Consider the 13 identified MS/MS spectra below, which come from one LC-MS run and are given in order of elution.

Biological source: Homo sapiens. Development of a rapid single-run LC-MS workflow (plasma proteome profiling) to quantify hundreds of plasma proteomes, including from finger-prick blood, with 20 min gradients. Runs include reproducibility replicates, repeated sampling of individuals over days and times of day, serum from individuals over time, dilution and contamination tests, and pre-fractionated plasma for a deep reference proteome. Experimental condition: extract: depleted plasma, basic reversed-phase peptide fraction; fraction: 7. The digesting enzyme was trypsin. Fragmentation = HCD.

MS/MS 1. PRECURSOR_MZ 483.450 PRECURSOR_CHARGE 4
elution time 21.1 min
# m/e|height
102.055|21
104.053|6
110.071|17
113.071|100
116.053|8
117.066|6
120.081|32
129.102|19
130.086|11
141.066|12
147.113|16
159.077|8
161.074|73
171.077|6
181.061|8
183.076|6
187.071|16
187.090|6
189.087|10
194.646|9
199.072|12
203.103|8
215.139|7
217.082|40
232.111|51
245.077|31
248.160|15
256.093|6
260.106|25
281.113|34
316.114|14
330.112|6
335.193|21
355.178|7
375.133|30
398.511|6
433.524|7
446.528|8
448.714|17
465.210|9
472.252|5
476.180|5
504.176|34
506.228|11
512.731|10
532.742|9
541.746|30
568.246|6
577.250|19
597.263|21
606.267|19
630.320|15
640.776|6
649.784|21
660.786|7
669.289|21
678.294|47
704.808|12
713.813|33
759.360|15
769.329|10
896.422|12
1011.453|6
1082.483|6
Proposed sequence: [+42.0106]-M[+15.9949]ADEAGSEADHEGTHSTK [0.99]
Calculated monoisotopic mass: 1929.7647 Da
Cleavages seen: 13 of 17
Protein's organism: Homo sapiens
Observed mass: 1929.771 Da
Stretches of unproven order: M1-E4, G13-T14
Interpreted peaks:
102.055	immonium E
104.053	immonium M
110.071	immonium H
129.102	y1-H2O+
130.086	y1-NH3+
147.113	y1+
248.160	y2+
316.114	int ADE
335.193	y3+
433.524	y12+++
448.714	y8++
472.252	y4+
506.228	y9++
532.742	y10-H2O++
541.746	y10++
597.263	y11-H2O++
606.267	y11++
630.320	y6+
640.776	y12-H2O++
649.784	y12++
669.289	y13-H2O++
678.294	y13++
704.808	y14-H2O++
713.813	y14++
759.360	y7+
769.329	y15-H2O++
896.422	y8+
1011.453	y9+
1082.483	y10+

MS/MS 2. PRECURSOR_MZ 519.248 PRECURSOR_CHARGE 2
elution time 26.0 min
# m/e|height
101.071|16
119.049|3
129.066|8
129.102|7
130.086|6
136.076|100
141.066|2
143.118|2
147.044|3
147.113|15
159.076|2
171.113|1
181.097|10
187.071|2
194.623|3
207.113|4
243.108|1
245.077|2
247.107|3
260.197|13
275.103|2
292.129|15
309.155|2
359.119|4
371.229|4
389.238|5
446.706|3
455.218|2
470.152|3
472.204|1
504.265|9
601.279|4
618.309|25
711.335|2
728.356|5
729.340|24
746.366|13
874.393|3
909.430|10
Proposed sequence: GAYQNN[+0.9840]EIK [0.98]
Calculated monoisotopic mass: 1036.4825 Da
Cleavages seen: 7 of 8
Protein's organism: Homo sapiens
Observed mass: 1036.481 Da
Stretches of unproven order: G1-A2
Interpreted peaks:
101.071	a2+
129.066	b2+
129.102	y1-H2O+
130.086	y1-NH3+
136.076	immonium Y
147.113	y1+
243.108	int QN
245.077	int N[+0.9840]E
260.197	y2+
292.129	b3+
359.119	int NN[+0.9840]E
371.229	y3-H2O+
389.238	y3+
446.706	y7-NH3++
455.218	y7++
472.204	int NN[+0.9840]EI
504.265	y4+
601.279	y5-NH3+
618.309	y5+
728.356	y6-H2O+
729.340	y6-NH3+
746.366	y6+
909.430	y7+

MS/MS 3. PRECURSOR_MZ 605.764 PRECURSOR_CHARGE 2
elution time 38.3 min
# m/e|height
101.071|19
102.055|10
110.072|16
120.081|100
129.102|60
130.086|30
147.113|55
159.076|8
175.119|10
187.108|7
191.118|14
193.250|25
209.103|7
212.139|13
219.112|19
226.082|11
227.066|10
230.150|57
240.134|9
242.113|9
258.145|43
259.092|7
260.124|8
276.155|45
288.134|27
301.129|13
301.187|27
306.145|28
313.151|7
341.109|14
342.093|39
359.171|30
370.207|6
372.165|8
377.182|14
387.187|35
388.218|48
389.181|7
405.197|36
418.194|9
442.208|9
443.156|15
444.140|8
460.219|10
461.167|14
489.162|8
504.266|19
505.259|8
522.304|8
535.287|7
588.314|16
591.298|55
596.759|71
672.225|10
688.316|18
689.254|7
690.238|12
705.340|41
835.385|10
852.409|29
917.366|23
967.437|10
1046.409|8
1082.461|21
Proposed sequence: QN[+0.9840]DFNSVEEK [0.99]
Calculated monoisotopic mass: 1209.5150 Da
Cleavages seen: 9 of 9
Protein's organism: Homo sapiens
Observed mass: 1209.513 Da
Stretches of unproven order: none
Interpreted peaks:
101.071	a1+
102.055	immonium E
120.081	immonium F
129.102	y1-H2O+
130.086	y1-NH3+
147.113	y1+
187.108	int SV
226.082	b2-H2O+
227.066	b2-NH3+
258.145	y2-H2O+
259.092	int EE
276.155	y2+
341.109	b3-H2O+
342.093	b3-NH3+
387.187	y3-H2O+
405.197	y3+
418.194	y7-NH3++
489.162	b4-NH3+
504.266	y4+
591.298	y5+
596.759	p-H2O++
688.316	y6-NH3+
689.254	b6-H2O+
690.238	b6-NH3+
705.340	y6+
835.385	y7-NH3+
852.409	y7+
917.366	b8-H2O+
967.437	y8+
1046.409	b9-H2O+
1082.461	y9+

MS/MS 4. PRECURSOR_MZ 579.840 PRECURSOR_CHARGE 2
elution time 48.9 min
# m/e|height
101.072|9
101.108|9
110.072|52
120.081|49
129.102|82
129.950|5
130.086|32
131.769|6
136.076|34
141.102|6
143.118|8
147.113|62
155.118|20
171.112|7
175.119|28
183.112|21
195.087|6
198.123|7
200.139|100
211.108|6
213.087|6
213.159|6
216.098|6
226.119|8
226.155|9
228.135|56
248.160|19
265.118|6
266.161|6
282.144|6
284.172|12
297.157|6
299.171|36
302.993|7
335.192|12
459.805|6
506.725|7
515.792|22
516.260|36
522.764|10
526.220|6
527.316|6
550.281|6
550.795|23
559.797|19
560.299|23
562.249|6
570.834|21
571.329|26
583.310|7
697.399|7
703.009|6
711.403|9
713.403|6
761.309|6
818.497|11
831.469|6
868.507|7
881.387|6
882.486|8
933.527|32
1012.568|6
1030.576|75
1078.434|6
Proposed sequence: KPDGTVLLSTK [0.99]
Calculated monoisotopic mass: 1157.6656 Da
Cleavages seen: 7 of 10
Protein's organism: Homo sapiens
Observed mass: 1157.665 Da
Stretches of unproven order: G4-L7
Interpreted peaks:
101.108	a1+
129.102	y1-H2O+
130.086	y1-NH3+
147.113	y1+
226.155	b2+
248.160	y2+
335.192	y3+
515.792	y10++
570.834	p-H2O++
571.329	p-NH3++
583.310	int PDGTVL
711.403	b7+
818.497	y8+
933.527	y9+
1012.568	b10+
1030.576	y10+

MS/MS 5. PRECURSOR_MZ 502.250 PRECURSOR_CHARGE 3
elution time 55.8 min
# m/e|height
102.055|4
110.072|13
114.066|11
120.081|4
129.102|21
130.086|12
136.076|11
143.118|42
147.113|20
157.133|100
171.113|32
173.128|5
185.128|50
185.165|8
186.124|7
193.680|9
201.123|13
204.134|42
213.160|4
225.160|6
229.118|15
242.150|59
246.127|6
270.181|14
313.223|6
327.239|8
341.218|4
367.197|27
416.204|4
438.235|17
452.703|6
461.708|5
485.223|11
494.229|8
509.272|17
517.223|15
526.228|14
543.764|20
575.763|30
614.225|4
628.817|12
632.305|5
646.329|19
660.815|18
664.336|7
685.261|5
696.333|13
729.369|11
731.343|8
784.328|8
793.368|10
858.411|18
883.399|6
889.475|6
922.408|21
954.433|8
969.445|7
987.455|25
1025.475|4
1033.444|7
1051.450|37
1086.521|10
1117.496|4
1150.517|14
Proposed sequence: LAGLVEEM[+15.9949]HAAYGK [0.90]
Calculated monoisotopic mass: 1503.7392 Da
Cleavages seen: 13 of 13
Protein's organism: Homo sapiens
Observed mass: 1503.728 Da
Stretches of unproven order: none
Interpreted peaks:
102.055	immonium E
110.072	immonium H
129.102	y1-H2O+
130.086	y1-NH3+
136.076	immonium Y
143.118	int GL-CO
147.113	y1+
157.133	a2+
171.113	int GL
185.128	b2+
185.165	int LV-CO
186.124	y2-H2O+
201.123	int VE-CO
204.134	y2+
213.160	int LV
229.118	int VE
242.150	b3+
270.181	int GLV
341.218	int AGLV
367.197	y3+
438.235	y4+
452.703	y8-H2O++
461.708	y8++
494.229	y9-CH4SO++
509.272	y5+
517.223	y9-H2O++
526.228	y9++
543.764	y10-CH4SO++
575.763	y10++
628.817	y12-CH4SO++
632.305	y11++
646.329	y6+
660.815	y12++
664.336	y13-CH4SO++
696.333	y13++
729.369	y7-CH4SO+
793.368	y7+
858.411	y8-CH4SO+
922.408	y8+
987.455	y9-CH4SO+
1033.444	y9-H2O+
1051.450	y9+
1086.521	y10-CH4SO+
1150.517	y10+

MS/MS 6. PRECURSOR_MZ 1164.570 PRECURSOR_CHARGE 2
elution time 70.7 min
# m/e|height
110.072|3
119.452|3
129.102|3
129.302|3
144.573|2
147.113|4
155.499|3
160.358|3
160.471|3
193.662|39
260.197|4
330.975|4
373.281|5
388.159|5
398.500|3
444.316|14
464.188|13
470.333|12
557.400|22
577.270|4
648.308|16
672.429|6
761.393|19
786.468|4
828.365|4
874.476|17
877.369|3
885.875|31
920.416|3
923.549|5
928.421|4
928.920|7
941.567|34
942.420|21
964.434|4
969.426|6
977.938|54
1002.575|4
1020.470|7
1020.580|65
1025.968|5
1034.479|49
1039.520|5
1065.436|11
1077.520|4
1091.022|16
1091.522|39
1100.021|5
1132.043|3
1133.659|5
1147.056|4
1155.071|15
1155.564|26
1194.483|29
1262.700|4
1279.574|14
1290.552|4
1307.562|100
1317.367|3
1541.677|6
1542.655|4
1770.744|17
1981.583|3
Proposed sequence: YSHYNERDEIPHNDIALLK isolated at M+1 [0.90]
Calculated monoisotopic mass: 2326.1342 Da
Cleavages seen: 11 of 18
Protein's organism: Homo sapiens
Observed mass: 2327.125 Da (M+1 peak)
Stretches of unproven order: Y1-H3, Y4-D8, P11-H12
Interpreted peaks:
110.072	immonium H
129.102	y1-H2O+
147.113	y1+
260.197	y2+
373.281	y3+
388.159	b3+
444.316	y4+
464.188	int PHND
557.400	y5+
577.270	int PHNDI
648.308	int PHNDIA
672.429	y6+
786.468	y7+
828.365	b13++
877.369	b14-NH3++
885.875	b14++
942.420	b15++
969.426	b16-NH3++
977.938	b16++
1002.575	y9-H2O+
1020.580	y9+
1025.968	b17-NH3++
1034.479	b17++
1065.436	b8+
1091.022	b18++
1091.522	b18++ M+1
1133.659	y10+
1155.071	p-H2O++
1155.564	p-NH3++
1194.483	b9+
1262.700	y11+
1279.574	a10+
1290.552	b10-NH3+
1307.562	b10+
1541.677	b12+
1770.744	b14+

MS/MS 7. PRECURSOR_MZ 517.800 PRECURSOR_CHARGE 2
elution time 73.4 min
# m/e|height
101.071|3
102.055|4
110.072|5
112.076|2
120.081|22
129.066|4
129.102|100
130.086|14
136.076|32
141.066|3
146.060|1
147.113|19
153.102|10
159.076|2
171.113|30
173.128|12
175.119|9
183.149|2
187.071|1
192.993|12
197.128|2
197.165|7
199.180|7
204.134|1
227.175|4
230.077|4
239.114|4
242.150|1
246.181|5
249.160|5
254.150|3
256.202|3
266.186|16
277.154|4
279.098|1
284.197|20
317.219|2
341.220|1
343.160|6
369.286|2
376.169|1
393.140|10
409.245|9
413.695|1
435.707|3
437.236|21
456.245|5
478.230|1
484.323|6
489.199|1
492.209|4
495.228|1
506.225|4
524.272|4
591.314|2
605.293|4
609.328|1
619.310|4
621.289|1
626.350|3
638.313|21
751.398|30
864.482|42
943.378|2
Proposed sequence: [+42.0106]-KLINDYVK [0.90]
Calculated monoisotopic mass: 1033.5808 Da
Cleavages seen: 7 of 7
Protein's organism: Homo sapiens
Observed mass: 1033.585 Da
Stretches of unproven order: none
Interpreted peaks:
129.102	y1-H2O+
130.086	y1-NH3+
136.076	immonium Y
147.113	y1+
171.113	b1+
199.180	int LI-CO
227.175	int LI
230.077	int ND
246.181	y2+
256.202	a2+
266.186	b2-H2O+
279.098	int DY
284.197	b2+
341.220	int LIN
343.160	int IND
369.286	a3+
393.140	int NDY
409.245	y3+
456.245	int LIND
492.209	int NDYV
506.225	int INDY
524.272	y4+
609.328	b5-NH3+
621.289	y5-NH3+
626.350	b5+
638.313	y5+
751.398	y6+
864.482	y7+

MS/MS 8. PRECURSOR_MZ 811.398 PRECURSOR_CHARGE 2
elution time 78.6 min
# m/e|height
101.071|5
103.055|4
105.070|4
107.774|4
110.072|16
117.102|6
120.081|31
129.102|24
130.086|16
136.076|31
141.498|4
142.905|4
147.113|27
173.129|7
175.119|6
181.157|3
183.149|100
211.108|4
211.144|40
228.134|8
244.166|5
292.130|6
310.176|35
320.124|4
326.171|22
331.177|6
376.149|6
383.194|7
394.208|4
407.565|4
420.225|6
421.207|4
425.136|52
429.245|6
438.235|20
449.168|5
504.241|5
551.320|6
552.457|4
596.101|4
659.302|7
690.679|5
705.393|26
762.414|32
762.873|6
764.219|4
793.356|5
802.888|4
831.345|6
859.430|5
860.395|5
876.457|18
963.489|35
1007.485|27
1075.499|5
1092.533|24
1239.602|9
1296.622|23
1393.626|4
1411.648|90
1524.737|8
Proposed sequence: PLN[+0.9840]GFESNGPGLQYK [0.99]
Calculated monoisotopic mass: 1620.7784 Da
Cleavages seen: 13 of 14
Protein's organism: Homo sapiens
Observed mass: 1620.781 Da
Stretches of unproven order: P10-G11
Interpreted peaks:
101.071	immonium Q
120.081	immonium F
129.102	y1-H2O+
130.086	y1-NH3+
136.076	immonium Y
147.113	y1+
183.149	a2+
211.144	b2+
292.130	int QY
310.176	y2+
320.124	int N[+0.9840]GF
326.171	b3+
383.194	b4+
420.225	y3-H2O+
421.207	y3-NH3+
438.235	y3+
449.168	int N[+0.9840]GFE
551.320	y4+
659.302	b6+
705.393	y6+
762.414	y7+
762.873	y14++
802.888	p-NH3++
859.430	y8-NH3+
876.457	y8+
963.489	y9+
1075.499	y10-NH3+
1092.533	y10+
1239.602	y11+
1296.622	y12+
1393.626	y13-H2O+
1411.648	y13+
1524.737	y14+

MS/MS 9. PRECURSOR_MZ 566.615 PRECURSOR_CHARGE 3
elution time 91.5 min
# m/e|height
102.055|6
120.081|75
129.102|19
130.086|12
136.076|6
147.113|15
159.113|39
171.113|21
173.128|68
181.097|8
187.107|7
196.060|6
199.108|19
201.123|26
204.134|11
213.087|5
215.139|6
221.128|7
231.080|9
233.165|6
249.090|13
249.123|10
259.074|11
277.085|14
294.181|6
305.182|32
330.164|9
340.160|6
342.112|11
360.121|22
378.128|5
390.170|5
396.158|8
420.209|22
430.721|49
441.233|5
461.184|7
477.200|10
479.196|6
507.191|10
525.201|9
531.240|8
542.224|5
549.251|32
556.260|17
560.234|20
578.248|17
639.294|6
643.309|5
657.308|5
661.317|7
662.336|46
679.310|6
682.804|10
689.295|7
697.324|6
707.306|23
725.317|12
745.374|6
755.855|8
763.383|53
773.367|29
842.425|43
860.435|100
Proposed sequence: SLEM[+15.9949]TFIPTIEDTGK [0.99]
Calculated monoisotopic mass: 1696.8230 Da
Cleavages seen: 13 of 14
Protein's organism: Homo sapiens
Observed mass: 1696.823 Da
Stretches of unproven order: S1-L2
Interpreted peaks:
102.055	immonium E
120.081	immonium F
129.102	y1-H2O+
130.086	y1-NH3+
147.113	y1+
171.113	int PT-CO
173.128	a2+
181.097	int PT-H2O
187.107	y2-NH3+
199.108	int PT
201.123	b2+
204.134	y2+
215.139	int TI
221.128	int TF-CO
231.080	int M[+15.9949]T-H2O
249.090	int M[+15.9949]T
249.123	int TF
259.074	int EM[+15.9949]-H2O
277.085	int EM[+15.9949]
305.182	y3+
330.164	b3+
390.170	int LEM[+15.9949]
396.158	int M[+15.9949]TF
420.209	y4+
430.721	y8++
441.233	int PTIE
477.200	b4+
525.201	int EM[+15.9949]TF
531.240	y5-H2O+
549.251	y5+
556.260	int PTIED
560.234	b5-H2O+
578.248	b5+
657.308	int PTIEDT
661.317	b6-CH4SO+
662.336	y6+
697.324	a6+
707.306	b6-H2O+
725.317	b6+
745.374	y7-H2O+
763.383	y7+
842.425	y8-H2O+
860.435	y8+

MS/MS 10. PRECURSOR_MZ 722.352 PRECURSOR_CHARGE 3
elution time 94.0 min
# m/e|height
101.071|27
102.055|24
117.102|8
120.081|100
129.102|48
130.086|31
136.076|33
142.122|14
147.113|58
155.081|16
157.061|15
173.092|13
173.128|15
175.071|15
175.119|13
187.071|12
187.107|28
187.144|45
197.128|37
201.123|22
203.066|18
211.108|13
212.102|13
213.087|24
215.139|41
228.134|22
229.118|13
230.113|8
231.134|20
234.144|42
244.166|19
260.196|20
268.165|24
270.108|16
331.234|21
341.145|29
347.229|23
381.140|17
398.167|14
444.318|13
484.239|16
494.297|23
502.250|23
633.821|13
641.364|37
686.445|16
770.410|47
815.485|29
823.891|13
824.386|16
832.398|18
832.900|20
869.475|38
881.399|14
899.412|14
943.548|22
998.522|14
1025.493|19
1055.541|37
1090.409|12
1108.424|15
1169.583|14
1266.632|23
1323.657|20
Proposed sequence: LTATDPDQGPNGEVEFFLSK [0.99]
Calculated monoisotopic mass: 2164.0324 Da
Cleavages seen: 14 of 19
Protein's organism: Homo sapiens
Observed mass: 2164.034 Da
Stretches of unproven order: L1-T2, A3-D5, P6-Q8
Interpreted peaks:
101.071	immonium Q
102.055	immonium E
120.081	immonium F
129.102	y1-H2O+
130.086	y1-NH3+
147.113	y1+
155.081	int GP
173.092	int TA
173.128	int LS-CO
187.071	int GE
187.144	a2+
197.128	b2-H2O+
201.123	int LS
211.108	int EV-H2O
212.102	int PN
213.087	int DP
215.139	b2+
229.118	int EV
234.144	y2+
268.165	b3-H2O+
341.145	int PDQ
347.229	y3+
398.167	int PDQG
484.239	b5-H2O+
494.297	y4+
502.250	b5+
633.821	y11++
641.364	y5+
770.410	y6+
823.891	y15-NH3++
824.386	b8-H2O+
832.398	y15++
832.900	y15++ M+1
869.475	y7+
881.399	b9-H2O+
899.412	b9+
998.522	y8+
1055.541	y9+
1169.583	y10+
1266.632	y11+
1323.657	y12+

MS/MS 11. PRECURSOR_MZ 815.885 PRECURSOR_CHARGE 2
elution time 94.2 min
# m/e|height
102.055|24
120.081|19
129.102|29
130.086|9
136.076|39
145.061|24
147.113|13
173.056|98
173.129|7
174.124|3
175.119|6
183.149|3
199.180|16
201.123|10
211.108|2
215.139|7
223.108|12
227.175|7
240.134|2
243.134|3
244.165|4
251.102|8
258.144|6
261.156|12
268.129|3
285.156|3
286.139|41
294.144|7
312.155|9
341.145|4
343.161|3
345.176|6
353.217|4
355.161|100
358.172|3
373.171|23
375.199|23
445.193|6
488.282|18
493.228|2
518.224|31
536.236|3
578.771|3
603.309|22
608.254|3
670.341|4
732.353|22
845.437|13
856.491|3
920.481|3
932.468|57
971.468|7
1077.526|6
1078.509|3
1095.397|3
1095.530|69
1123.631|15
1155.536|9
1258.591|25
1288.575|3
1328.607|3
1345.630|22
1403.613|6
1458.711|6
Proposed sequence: [+43.0058]-ELSYYSLEDLNNK [0.99]
Calculated monoisotopic mass: 1629.7522 Da
Cleavages seen: 12 of 12
Protein's organism: Homo sapiens
Observed mass: 1629.755 Da
Stretches of unproven order: none
Interpreted peaks:
102.055	immonium E
129.102	y1-H2O+
130.086	y1-NH3+
136.076	immonium Y
145.061	a1+
147.113	y1+
173.056	b1+
173.129	int LS-CO
201.123	int LS
215.139	int LE-CO
223.108	int SY-CO
243.134	int LE
251.102	int SY
258.144	a2+
261.156	y2+
268.129	b2-H2O+
286.139	b2+
343.161	int DLN
345.176	a3+
355.161	b3-H2O+
358.172	y3-NH3+
373.171	b3+
375.199	y3+
445.193	int SLED
488.282	y4+
493.228	int YSLE
518.224	b4-H2O+
536.236	b4+
603.309	y5+
732.353	y6+
845.437	y7+
932.468	y8+
1077.526	y9-H2O+
1078.509	y9-NH3+
1095.530	y9+
1258.591	y10+
1328.607	y11-NH3+
1345.630	y11+
1458.711	y12+

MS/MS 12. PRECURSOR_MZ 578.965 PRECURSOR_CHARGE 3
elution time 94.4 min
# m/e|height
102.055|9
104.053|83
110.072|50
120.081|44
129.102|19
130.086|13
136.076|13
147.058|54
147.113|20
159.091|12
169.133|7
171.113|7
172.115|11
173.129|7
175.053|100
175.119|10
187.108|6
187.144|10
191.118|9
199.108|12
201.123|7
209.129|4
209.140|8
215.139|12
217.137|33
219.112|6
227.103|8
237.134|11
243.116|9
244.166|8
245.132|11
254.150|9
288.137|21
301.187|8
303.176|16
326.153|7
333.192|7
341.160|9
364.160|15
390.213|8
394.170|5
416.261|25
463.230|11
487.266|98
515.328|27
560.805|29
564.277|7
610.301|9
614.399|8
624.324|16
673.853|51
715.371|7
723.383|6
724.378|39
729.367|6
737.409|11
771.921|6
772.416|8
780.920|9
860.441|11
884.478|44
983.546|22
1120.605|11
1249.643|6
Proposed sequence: [+43.0058]-MLTPEHVFIHPGWK [0.99]
Calculated monoisotopic mass: 1733.8712 Da
Cleavages seen: 13 of 13
Protein's organism: Homo sapiens
Observed mass: 1733.873 Da
Stretches of unproven order: none
Interpreted peaks:
102.055	immonium E
104.053	immonium M
110.072	immonium H
120.081	immonium F
129.102	y1-H2O+
130.086	y1-NH3+
147.058	a1+
147.113	y1+
159.091	immonium W
171.113	int TP-CO
175.053	b1+
187.144	int LT-CO
199.108	int TP
209.140	int HV-CO
215.139	int LT
227.103	int PE
237.134	int HV
288.137	b2+
333.192	y2+
341.160	int PGW
364.160	int PEH
390.213	y3+
463.230	int PEHV
487.266	y4+
560.805	y9++
610.301	int PEHVF
624.324	y5+
673.853	y11++
715.371	y12-H2O++
723.383	int PEHVFI
724.378	y12++
737.409	y6+
771.921	y13-H2O++
772.416	y13-H2O++ M+1
780.920	y13++
884.478	y7+
983.546	y8+
1120.605	y9+
1249.643	y10+

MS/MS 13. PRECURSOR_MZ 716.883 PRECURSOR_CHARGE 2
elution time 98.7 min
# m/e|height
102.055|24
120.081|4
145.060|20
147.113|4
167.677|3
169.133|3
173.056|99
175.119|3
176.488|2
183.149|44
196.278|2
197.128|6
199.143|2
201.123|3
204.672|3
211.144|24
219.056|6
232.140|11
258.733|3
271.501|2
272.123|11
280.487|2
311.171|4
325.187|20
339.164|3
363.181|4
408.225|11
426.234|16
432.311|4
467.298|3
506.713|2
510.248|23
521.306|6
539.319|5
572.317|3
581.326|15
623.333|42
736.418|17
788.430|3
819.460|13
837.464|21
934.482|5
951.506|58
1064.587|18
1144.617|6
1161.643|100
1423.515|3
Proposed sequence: [+43.0058]-EVPLNTIIFMGR [0.99]
Calculated monoisotopic mass: 1431.7544 Da
Cleavages seen: 11 of 11
Protein's organism: Homo sapiens
Observed mass: 1431.751 Da
Stretches of unproven order: none
Interpreted peaks:
102.055	immonium E
120.081	immonium F
145.060	a1+
169.133	int VP-CO
173.056	b1+
175.119	y1+
183.149	int PL-CO
197.128	int VP
211.144	int PL
232.140	y2+
272.123	b2+
325.187	int PLN
363.181	y3+
426.234	int PLNT
510.248	y4+
539.319	int PLNTI
572.317	y10-H2O++
581.326	y10++
623.333	y5+
736.418	y6+
819.460	y7-H2O+
837.464	y7+
934.482	y8-NH3+
951.506	y8+
1064.587	y9+
1144.617	y10-NH3+
1161.643	y10+